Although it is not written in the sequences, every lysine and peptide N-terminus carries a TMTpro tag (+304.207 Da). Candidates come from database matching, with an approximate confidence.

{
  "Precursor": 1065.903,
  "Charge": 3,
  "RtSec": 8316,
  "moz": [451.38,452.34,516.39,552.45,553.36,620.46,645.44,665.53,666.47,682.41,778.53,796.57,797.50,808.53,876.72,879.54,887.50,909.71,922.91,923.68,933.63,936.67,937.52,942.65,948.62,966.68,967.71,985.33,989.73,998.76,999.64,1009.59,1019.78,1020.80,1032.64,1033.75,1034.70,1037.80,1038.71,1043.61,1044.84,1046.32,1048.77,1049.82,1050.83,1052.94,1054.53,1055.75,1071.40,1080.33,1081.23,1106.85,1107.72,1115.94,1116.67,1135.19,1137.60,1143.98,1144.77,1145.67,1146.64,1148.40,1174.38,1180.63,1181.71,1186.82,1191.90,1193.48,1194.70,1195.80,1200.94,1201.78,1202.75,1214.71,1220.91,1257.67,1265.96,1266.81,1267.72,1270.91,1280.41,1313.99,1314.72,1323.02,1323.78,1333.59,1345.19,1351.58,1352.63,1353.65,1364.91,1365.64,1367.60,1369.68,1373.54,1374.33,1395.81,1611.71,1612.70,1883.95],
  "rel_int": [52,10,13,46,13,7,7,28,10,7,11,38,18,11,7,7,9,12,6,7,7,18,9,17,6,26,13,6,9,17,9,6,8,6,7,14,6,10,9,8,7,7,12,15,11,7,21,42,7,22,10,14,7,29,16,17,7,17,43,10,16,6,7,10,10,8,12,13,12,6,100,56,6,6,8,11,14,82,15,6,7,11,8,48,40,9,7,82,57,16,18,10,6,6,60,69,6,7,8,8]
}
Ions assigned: y(1) = 451.38, y(2) = 552.45, y(3) = 665.53, y(4) = 796.57, y(5) = 909.71, y(6) = 966.68, y(7) = 1037.80, y(23) 2+ = 1395.81, b(3) = 620.46, b(5) = 808.53, b(6) = 936.67, b(10) = 1351.58, b(12) = 1611.71, b(16) 2+ = 998.76, b(17) 2+ = 1080.33, b(18) 2+ = 1115.94, b(22) 2+ = 1323.02, b(23) 2+ = 1373.54, y(4)-H2O = 778.53, y(6)-H2O = 948.62, y(7)-H2O = 1019.78, b(14)-H2O 2+ = 876.72, b(16)-H2O 2+ = 989.73, b(18)-H2O 2+ = 1106.85, b(19)-H2O 2+ = 1135.19, b(20)-H2O 2+ = 1191.90, b(20) 2+ or y(8) = 1200.94, y(9) or b(22)-H2O 2+ = 1313.99, y(1) iso1 = 452.34, y(2) iso1 = 553.36, y(3) iso1 = 666.47, y(4) iso1 = 797.50, b(6) iso1 = 937.52, y(6) iso1 = 967.71, y(7)-H2O iso1 = 1020.80, b(10) iso1 = 1352.63, b(12) iso1 = 1612.70
Sequence: TVDGMQQEGTPYTGILYAGIMLTK
Confidence in the match: very strong, 99%
Mods: only the fixed ones
Theoretical neutral mass: 3194.6853 Da
Intensity explained: 49%
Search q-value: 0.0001
From protein: Trifunctional purine biosynthetic protein adenosine-3 (GART, P22102)
Protein positions: 258-281
Species: Homo sapiens
Observed mass: 3194.687 Da

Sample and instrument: The sample material stems from Homo sapiens. Digestion: trypsin. Acquired on Orbitrap Fusion Lumos with CID. The fragment scans are low resolution (about ±0.5 m/z).